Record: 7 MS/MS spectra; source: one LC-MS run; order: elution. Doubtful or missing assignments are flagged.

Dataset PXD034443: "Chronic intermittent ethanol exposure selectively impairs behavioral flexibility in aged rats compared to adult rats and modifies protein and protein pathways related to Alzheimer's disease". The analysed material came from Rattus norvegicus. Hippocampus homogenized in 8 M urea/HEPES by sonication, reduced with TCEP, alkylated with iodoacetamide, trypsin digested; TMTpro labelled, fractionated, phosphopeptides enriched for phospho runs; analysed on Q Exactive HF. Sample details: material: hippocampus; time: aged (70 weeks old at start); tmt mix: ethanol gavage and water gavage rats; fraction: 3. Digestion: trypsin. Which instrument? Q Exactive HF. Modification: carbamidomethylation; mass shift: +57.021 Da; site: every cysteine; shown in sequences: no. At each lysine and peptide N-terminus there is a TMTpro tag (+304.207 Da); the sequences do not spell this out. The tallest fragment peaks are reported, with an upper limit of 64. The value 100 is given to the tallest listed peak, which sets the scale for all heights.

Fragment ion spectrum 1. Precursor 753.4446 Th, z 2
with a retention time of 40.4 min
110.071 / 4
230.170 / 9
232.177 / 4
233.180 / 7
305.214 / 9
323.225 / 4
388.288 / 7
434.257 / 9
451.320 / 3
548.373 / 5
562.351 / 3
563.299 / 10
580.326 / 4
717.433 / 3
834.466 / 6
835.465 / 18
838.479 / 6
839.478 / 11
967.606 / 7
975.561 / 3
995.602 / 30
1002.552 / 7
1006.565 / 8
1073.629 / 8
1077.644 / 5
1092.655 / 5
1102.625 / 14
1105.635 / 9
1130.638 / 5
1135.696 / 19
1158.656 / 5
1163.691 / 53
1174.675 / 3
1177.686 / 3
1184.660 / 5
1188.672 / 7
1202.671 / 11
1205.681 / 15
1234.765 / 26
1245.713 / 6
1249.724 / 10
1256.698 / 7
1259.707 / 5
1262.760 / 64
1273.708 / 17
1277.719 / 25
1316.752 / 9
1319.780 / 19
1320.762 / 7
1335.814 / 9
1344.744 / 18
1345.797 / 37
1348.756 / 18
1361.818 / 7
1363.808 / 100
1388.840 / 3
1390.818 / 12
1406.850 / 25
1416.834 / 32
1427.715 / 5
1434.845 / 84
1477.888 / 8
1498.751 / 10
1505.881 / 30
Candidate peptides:
* VAPSPSDPK: tentative, 60%
Peak labels: 451.320 y1, 548.373 y2, 1102.625 y8, 1505.881 parent, 305.214 intact tag

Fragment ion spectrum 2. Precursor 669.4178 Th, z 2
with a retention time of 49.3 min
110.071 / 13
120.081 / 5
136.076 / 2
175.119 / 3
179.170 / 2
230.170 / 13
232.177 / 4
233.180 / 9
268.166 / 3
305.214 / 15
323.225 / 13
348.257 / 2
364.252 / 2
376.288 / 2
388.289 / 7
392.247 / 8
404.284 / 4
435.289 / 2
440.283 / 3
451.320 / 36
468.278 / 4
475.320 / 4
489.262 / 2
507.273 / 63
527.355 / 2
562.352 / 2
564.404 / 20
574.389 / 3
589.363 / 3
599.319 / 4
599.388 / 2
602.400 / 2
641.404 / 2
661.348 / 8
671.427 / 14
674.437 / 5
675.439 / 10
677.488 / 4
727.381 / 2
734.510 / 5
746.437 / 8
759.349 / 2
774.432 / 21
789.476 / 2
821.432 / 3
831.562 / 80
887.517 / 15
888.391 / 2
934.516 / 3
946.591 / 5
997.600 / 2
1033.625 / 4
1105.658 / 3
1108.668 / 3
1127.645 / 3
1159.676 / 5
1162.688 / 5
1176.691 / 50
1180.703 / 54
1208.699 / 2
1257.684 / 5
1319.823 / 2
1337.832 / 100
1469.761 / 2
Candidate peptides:
* SDPGIIK: confident, 99%
Monoisotopic mass: 1336.8211 Da
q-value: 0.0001
Organism: Rattus norvegicus
Peak labels: 451.320 y1, 564.404 y2, 677.488 y3, 734.510 y4, 831.562 y5, 946.591 y6, 392.247 b1, 507.273 b2, 661.348 b4, 774.432 b5, 887.517 b6, 489.262 b2-H2O, 364.252 a1, 746.437 a5, 1337.832 parent, 268.166 int(PGI), 305.214 intact tag

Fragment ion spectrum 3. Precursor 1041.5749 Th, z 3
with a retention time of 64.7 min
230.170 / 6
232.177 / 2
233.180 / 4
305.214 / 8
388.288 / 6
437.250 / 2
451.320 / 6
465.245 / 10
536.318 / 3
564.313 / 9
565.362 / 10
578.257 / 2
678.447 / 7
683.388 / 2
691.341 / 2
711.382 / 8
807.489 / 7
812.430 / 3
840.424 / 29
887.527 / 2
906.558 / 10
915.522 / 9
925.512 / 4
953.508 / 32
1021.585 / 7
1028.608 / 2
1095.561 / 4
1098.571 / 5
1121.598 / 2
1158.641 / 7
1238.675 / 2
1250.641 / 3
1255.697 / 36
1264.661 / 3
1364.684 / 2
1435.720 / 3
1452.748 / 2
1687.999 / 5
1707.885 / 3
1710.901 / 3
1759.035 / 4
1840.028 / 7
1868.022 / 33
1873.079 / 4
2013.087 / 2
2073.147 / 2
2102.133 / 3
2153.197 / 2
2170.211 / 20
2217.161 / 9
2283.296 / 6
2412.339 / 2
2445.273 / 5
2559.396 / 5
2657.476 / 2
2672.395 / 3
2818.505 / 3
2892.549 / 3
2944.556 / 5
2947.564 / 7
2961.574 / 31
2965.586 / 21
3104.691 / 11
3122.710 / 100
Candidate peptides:
* CVFELPAENAKPHDVEINK: confident, 99%
Monoisotopic mass: 3121.7052 Da
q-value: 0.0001
Organism: Rattus norvegicus
Peak labels: 451.320 y1, 565.362 y2, 678.447 y3, 807.489 y4, 906.558 y5, 1021.585 y6, 1158.641 y7, 1255.697 y8, 1687.999 y9, 1759.035 y10, 1873.079 y11, 2073.147 y13, 2170.211 y14, 2283.296 y15, 2412.339 y16, 2559.396 y17, 465.245 b1, 564.313 b2, 711.382 b3, 840.424 b4, 953.508 b5, 1121.598 b7, 1250.641 b8, 1364.684 b9, 1435.720 b10, 1868.022 b11, 2102.133 b13, 2217.161 b14, 2445.273 b16, 2672.395 b18, 1238.675 y8-NH3, 2153.197 y14-NH3, 925.512 b11-H2O(2+), 437.250 a1, 536.318 a2, 683.388 a3, 812.430 a4, 1840.028 a11, 3122.710 parent, 578.257 int(PHDVE), 691.341 int(PHDVEI), 915.522 int(PAENAK), 305.214 intact tag

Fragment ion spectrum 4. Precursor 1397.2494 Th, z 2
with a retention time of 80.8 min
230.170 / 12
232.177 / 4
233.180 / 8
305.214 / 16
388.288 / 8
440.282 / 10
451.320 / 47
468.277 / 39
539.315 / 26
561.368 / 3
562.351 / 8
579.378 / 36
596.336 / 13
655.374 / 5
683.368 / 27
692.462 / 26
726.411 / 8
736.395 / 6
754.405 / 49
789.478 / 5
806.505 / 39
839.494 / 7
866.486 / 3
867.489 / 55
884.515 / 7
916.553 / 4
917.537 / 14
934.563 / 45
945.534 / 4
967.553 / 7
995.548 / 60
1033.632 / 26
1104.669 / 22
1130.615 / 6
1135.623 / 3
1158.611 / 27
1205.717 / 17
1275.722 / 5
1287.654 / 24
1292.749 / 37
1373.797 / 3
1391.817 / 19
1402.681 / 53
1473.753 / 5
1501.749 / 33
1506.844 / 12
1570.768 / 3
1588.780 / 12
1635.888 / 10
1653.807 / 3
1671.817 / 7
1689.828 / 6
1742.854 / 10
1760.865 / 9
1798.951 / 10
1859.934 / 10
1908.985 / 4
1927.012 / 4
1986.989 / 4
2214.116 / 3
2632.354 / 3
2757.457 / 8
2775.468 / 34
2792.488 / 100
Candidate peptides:
* YAGSALQYEDVSTAVQNLQK: confident, 99%
Monoisotopic mass: 2792.4842 Da
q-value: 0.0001
Organism: Rattus norvegicus
Peak labels: 451.320 y1, 579.378 y2, 692.462 y3, 806.505 y4, 934.563 y5, 1033.632 y6, 1104.669 y7, 1205.717 y8, 1292.749 y9, 1391.817 y10, 1506.844 y11, 1635.888 y12, 1798.951 y13, 1927.012 y14, 468.277 b1, 539.315 b2, 596.336 b3, 683.368 b4, 754.405 b5, 867.489 b6, 995.548 b7, 1158.611 b8, 1287.654 b9, 1402.681 b10, 1501.749 b11, 1588.780 b12, 1689.828 b13, 1760.865 b14, 1859.934 b15, 561.368 y2-H2O, 562.351 y2-NH3, 789.478 y4-NH3, 917.537 y5-NH3, 1275.722 y9-NH3, 1373.797 y10-H2O, 1908.985 y14-H2O, 736.395 b5-H2O, 1570.768 b12-H2O, 1671.817 b13-H2O, 1742.854 b14-H2O, 440.282 a1, 655.374 a4, 726.411 a5, 839.494 a6, 967.553 a7, 1130.615 a8, 1473.753 a11, 305.214 intact tag

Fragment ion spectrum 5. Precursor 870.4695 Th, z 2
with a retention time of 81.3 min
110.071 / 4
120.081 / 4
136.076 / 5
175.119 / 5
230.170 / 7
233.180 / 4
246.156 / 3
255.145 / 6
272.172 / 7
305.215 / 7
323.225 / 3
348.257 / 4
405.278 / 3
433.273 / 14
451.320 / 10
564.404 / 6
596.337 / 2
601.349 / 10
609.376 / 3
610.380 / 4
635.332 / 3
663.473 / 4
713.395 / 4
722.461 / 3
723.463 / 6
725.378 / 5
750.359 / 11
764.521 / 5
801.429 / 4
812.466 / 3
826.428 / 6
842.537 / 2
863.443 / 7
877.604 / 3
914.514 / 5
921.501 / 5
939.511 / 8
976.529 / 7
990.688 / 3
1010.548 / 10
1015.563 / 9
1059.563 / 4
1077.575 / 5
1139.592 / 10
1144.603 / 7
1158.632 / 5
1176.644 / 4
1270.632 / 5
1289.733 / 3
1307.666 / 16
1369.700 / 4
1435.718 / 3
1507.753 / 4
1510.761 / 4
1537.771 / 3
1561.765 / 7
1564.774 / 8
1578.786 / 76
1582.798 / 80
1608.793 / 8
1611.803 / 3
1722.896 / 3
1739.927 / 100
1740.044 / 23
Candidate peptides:
* QYETLAEMVVPR: confident, 99%
Monoisotopic mass: 1738.9248 Da
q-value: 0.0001
Peak labels: 175.119 y1, 272.172 y2, 601.349 y5, 801.429 y7, 914.514 y8, 1015.563 y9, 1144.603 y10, 1307.666 y11, 433.273 b1, 596.337 b2, 725.378 b3, 826.428 b4, 939.511 b5, 1010.548 b6, 1139.592 b7, 1270.632 b8, 1369.700 b9, 255.145 y2-NH3, 921.501 b5-H2O, 405.278 a1, 1739.927 parent, 136.076 Imm-Y, 305.215 intact tag
Likely also present: QSDDILTVLK [z=2] - 451.320 y1, 564.404 y2, 635.332 b3, 663.473 y3, 750.359 b4, 764.521 y4, 863.443 b5, 877.604 y5, 976.529 b6, 990.688 y6, 1077.575 b7, 1176.644 b8, 1289.733 b9

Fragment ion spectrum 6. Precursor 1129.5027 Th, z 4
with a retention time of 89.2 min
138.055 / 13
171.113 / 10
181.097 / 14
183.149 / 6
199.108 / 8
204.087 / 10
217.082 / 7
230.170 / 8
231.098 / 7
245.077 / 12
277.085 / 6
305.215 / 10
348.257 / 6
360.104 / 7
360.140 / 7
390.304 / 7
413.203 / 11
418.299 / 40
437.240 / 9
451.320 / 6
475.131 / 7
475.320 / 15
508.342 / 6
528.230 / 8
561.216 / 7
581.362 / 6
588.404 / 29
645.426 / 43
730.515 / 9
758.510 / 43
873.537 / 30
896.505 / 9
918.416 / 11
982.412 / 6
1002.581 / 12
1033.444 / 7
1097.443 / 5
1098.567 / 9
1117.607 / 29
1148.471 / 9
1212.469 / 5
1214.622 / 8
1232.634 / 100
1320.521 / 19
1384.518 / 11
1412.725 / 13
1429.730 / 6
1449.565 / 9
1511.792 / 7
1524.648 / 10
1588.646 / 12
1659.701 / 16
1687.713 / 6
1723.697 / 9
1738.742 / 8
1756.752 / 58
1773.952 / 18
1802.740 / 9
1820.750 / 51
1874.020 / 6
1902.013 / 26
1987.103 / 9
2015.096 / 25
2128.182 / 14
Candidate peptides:
* LGLGIDEDDPTVDDTSAAVTEEM[Oxidation]PPLEGDDDTSRM[Oxidation]EEVD: fairly confident, 90%
Monoisotopic mass: 4513.9808 Da
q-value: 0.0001
Peak labels: 982.412 y8, 1097.443 y9, 1212.469 y10, 1384.518 y12, 1723.697 y15, 1820.750 y16, 418.299 b1, 475.320 b2, 588.404 b3, 645.426 b4, 758.510 b5, 873.537 b6, 1002.581 b7, 1117.607 b8, 1232.634 b9, 918.416 y8-CH4SO, 1033.444 y9-CH4SO, 1148.471 y10-CH4SO, 1320.521 y12-CH4SO, 1449.565 y13-CH4SO, 1659.701 y15-CH4SO, 1756.752 y16-CH4SO, 1802.740 y16-H2O, 1214.622 b9-H2O, 1412.725 b11-H2O, 1511.792 b12-H2O, 390.304 a1, 730.515 a5, 171.113 int(GL), 181.097 int(PT-H2O), 199.108 int(PT), 217.082 int(DT), 231.098 int(TE), 245.077 int(DE), 277.085 int(EM[Oxidation]), 360.104 int(DED), 360.140 int(TEE), 413.203 int(DPTV), 437.240 int(PPLE), 475.131 int(DEDD), 528.230 int(PTVDD), 305.215 intact tag

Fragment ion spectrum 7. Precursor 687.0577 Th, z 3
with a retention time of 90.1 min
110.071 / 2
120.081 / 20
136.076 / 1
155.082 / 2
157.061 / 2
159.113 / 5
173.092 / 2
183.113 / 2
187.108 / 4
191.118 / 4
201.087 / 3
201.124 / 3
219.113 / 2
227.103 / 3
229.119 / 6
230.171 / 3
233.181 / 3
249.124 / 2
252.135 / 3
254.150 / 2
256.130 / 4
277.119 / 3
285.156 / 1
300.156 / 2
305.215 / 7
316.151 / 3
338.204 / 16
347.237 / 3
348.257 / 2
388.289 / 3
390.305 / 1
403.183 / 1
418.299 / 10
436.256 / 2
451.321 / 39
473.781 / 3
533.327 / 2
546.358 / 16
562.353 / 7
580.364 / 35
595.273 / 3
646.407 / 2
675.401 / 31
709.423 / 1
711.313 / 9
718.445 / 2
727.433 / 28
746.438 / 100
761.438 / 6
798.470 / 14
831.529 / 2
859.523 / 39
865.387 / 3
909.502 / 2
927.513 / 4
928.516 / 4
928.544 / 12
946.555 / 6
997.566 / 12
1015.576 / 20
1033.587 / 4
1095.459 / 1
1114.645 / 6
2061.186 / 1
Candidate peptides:
* LQEALSSVEAFEK: confident, 99%
Monoisotopic mass: 2058.1494 Da
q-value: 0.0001
Peak labels: 451.321 y1, 580.364 y2, 727.433 y3, 798.470 y4, 927.513 y5, 418.299 b1, 546.358 b2, 675.401 b3, 746.438 b4, 859.523 b5, 946.555 b6, 1033.587 b7, 562.353 y2-H2O, 709.423 y3-H2O, 909.502 y5-H2O, 928.544 b6-H2O, 1015.576 b7-H2O, 1114.645 b8-H2O, 390.305 a1, 718.445 a4, 831.529 a5, 159.113 int(SV-CO), 173.092 int(EA-CO), 183.113 int(LS-H2O), 187.108 int(SV), 191.118 int(AF-CO), 201.087 int(EA), 201.124 int(LS), 219.113 int(AF), 229.119 int(VE), 249.124 int(FE-CO), 277.119 int(FE), 300.156 int(VEA), 316.151 int(SVE), 403.183 int(SSVE), 120.081 Imm-F, 305.215 intact tag, 928.516 y5 13C